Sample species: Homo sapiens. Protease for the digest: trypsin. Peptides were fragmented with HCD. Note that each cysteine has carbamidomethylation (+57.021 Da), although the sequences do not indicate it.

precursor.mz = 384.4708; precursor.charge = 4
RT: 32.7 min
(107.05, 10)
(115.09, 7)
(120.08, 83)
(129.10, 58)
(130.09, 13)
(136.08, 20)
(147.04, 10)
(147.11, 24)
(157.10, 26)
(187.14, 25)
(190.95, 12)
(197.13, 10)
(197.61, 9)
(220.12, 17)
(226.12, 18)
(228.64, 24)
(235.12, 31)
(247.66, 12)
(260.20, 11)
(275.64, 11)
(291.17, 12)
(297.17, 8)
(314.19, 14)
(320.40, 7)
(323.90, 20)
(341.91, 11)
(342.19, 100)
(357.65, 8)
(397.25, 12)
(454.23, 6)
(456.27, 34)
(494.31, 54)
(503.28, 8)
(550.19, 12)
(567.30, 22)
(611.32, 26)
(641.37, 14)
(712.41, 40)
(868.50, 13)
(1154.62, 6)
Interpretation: RANPQVGVAFPHIK with an M+1 precursor
Probability: 90%
Intensity explained: 67%
Organism: Homo sapiens
Measured neutral mass: 1533.854 Da (M+1 peak)
Residues whose order the peaks leave open: R1-N3, G7-V8
Peak labels: {"immonium F": 120.08, "y1-H2O": 129.10, "y1-NH3": 130.09, "y1": 147.11, "internal VG": 157.10, "b4²⁺": 220.12, "internal PQ": 226.12, "internal PH": 235.12, "y4²⁺": 247.66, "y2": 260.20, "b5-NH3²⁺": 275.64, "a3": 314.19, "b3": 342.19, "y3": 397.25, "y4": 494.31, "b5": 567.30, "y5": 641.37, "y6": 712.41, "y8": 868.50}